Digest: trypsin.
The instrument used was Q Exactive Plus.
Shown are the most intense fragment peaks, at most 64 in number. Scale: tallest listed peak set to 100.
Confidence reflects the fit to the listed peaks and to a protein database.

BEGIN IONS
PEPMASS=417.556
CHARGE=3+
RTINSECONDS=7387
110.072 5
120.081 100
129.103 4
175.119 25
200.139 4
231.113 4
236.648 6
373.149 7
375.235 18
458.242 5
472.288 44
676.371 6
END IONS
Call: EFNIAGFPTVR
Estimated probability: 0.90
Runners-up: none
Elemental formula: C58H87N15O16 | Calculated mass: 1249.6455 Da | Intensity explained: 90% | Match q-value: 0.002 | Neutral mass: 1249.646 Da
Peak annotations: 175.119: y1; 375.235: y3; 472.288: y4; 236.648: y4(2+); 676.371: y6; 373.149: b3-H2O; 120.081: imm F